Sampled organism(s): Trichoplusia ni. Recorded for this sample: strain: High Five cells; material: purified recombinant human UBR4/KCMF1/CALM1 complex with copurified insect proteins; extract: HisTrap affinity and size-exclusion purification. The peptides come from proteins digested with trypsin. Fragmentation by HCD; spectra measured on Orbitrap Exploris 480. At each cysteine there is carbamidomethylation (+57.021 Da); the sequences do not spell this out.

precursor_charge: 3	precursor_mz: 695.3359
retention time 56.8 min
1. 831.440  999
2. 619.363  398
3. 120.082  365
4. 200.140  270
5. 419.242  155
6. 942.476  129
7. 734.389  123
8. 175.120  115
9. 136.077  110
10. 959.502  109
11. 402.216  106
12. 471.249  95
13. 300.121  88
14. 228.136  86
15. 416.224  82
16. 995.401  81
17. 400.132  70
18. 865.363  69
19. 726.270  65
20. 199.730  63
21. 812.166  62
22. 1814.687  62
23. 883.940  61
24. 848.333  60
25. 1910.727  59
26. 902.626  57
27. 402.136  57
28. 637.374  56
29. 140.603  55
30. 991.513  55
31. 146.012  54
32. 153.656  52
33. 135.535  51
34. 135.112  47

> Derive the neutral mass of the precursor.
The value is 2082.986 Da, the product of (m/z − 1.00728) and 3.

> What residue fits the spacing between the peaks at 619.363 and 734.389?
The difference is 115.026, which corresponds to aspartate (D), residue mass 115.027.

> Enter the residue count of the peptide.
The peptide is 17 residues long.

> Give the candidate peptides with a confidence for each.
NIECQYGFIQPDSLPFR
Probability correct: 99%

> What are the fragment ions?
175.120 y1, 419.242 y3, 619.363 y5, 734.389 y6, 831.440 y7, 416.224 y7(2+), 959.502 y8, 228.136 b2, 865.363 b7, 402.216 y3-NH3, 942.476 y8-NH3, 471.249 y8-H2O(2+), 848.333 b7-NH3, 995.401 b8-NH3, 200.140 a2, 300.121 int PDS, 120.082 imm. F, 136.077 imm. Y

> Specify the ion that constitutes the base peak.
Peak at m/z 831.440, assigned y7: the last 7 residues (PDSLPFR), charge 1+.

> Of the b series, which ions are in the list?
b2 and b7.

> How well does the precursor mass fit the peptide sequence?
The m/z calculates to 695.3350, so the error is +1.2 ppm.

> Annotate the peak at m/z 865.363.
The peak at m/z 865.363 is assigned to b7, which represents the first 7 residues (NIECQYG), charge 1+.